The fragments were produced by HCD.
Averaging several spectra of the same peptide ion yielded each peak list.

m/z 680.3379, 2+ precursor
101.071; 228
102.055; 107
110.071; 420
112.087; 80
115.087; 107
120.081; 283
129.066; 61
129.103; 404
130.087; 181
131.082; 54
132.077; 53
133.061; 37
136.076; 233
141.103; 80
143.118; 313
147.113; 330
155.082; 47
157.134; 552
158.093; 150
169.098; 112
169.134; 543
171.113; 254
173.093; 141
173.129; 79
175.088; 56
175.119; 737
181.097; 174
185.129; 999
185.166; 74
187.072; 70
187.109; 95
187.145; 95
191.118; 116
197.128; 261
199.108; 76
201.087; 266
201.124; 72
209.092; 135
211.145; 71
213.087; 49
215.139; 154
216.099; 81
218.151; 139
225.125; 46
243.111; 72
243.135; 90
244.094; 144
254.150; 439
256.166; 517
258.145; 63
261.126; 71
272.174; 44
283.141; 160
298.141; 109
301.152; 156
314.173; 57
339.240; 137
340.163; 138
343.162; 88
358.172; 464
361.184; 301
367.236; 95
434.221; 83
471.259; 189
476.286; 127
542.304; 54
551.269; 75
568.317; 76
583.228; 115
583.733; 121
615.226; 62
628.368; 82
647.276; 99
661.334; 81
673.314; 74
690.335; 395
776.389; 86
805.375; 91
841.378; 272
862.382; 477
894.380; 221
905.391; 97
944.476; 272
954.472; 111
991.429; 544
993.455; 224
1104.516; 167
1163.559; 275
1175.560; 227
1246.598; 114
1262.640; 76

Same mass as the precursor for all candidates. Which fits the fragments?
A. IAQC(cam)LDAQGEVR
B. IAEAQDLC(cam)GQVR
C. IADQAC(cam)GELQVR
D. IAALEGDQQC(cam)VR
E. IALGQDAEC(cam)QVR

(D)
In terms of matched b and y ions, the counts are 4 for A, 5 for B, 4 for C, 11 for D and 4 for E.

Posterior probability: 99%
Annotation: 101.071 [imm(Q)], 102.055 [imm(E)], 112.087 [imm(R-NH3)], 157.134 [a2], 158.093 [y1-NH3], 175.119 [y1], 185.129 [b2], 256.166 [b3], 314.173 [int. ALE], 434.221 [y3], 673.314 [y5-NH3], 690.335 [y5], 805.375 [y6], 862.382 [y7], 991.429 [y8], 1104.516 [y9], 1175.560 [y10], 1246.598 [y11]